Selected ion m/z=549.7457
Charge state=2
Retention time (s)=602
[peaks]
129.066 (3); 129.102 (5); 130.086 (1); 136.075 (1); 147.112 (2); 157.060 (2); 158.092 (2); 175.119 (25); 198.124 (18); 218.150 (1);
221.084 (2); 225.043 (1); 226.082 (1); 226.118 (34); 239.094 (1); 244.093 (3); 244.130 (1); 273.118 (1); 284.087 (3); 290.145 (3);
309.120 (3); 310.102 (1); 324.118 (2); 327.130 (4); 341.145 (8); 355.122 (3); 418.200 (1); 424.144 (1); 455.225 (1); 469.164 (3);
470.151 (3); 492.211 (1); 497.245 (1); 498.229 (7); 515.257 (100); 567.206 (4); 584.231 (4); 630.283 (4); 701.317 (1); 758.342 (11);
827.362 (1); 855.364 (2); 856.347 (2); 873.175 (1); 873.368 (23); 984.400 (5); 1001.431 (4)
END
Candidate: PQDGADPQDR
Est. probability: 99%
Other possibilities: none found
Monoisotopic mass: 1097.4738 Da
Matched intensity: 86%
Observed mass: 1097.477 Da
Cleavage: one end was not made by the enzyme
Order not shown by the fragments: none
Ions assigned:
int. GA: 129.066
y1-NH3: 158.092
y1: 175.119
a2: 198.124
b2: 226.118
int. QD: 244.093
y2-NH3: 273.118
y2: 290.145
b3-NH3: 324.118
b3: 341.145
y3: 418.200
y9-H2O^2+: 492.211
y4-H2O: 497.245
y4-NH3: 498.229
y4: 515.257
b6-NH3: 567.206
b6: 584.231
y5: 630.283
y6: 701.317
y7: 758.342
y8-H2O: 855.364
y8-NH3: 856.347
y8: 873.368
y9-NH3: 984.400
y9: 1001.431

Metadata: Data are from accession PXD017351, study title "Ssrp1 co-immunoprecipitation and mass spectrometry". Taxonomy: Mus musculus. Experimental condition: strain: E14 embryonic stem cells; material: cells; treatment: control: 3HA tag only (empty pCAG-3HA); extract: anti-HA immunoprecipitation. The proteins had been digested by trypsin. The fragmentation method was HCD, and the measurements were made on Q Exactive.